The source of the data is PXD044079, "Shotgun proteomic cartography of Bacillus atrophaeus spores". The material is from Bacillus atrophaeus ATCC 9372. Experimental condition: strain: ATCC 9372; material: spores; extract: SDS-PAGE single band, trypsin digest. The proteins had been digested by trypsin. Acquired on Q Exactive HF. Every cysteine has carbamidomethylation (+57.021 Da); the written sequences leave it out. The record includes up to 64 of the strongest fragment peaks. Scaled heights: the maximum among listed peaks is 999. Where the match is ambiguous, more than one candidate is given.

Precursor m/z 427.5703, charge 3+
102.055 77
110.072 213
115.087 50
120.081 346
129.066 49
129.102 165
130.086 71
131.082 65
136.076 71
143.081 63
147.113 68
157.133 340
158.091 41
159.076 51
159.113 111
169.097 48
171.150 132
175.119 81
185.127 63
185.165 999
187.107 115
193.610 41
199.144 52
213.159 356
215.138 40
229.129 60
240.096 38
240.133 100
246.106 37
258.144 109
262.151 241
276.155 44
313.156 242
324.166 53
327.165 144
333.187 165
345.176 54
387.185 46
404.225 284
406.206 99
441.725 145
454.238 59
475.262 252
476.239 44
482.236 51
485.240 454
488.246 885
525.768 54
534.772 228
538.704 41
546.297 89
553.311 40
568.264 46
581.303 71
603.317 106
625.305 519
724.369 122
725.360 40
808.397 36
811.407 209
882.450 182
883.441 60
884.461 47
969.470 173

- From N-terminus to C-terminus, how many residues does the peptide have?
  The peptide has 12 residues.

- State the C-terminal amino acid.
  Residue: arginine (R).

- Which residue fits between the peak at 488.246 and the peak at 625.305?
  Gap 137.059: histidine (H), residue mass 137.059.

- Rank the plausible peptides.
    IVVSASVHPESR: 0.99

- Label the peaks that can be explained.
  185.165 -> a2, 488.246 -> y4, 625.305 -> y5, 485.240 -> y9²⁺, 213.159 -> b2, 313.156 -> y5²⁺, 262.151 -> y2, 534.772 -> y10²⁺, 110.072 -> H immonium, 811.407 -> y7, 969.470 -> y9, 441.725 -> y8²⁺, 171.150 -> internal-VV-CO, 724.369 -> y6, 187.107 -> internal-VS, 159.113 -> internal-VS-CO, 258.144 -> internal-VSA, 240.133 -> internal-VSA-H2O, 406.206 -> y7²⁺, 175.119 -> y1, 102.055 -> E immonium, 131.082 -> internal-SA-CO, 345.176 -> internal-VSAS, 525.768 -> y10-H2O²⁺, 324.166 -> internal-SVH, 199.144 -> internal-VV, 159.076 -> internal-SA, 169.097 -> internal-VS-H2O, 476.239 -> y9-H2O²⁺, 158.091 -> y1-NH3, 246.106 -> internal-SAS
Apparently also in the isolation window: FKEQFGAAATGR, 3+, precursor 428.22. Ions: 333.187 -> y3, 404.225 -> y4, 475.262 -> y5, 546.297 -> y6, 603.317 -> y7, 808.397 -> b7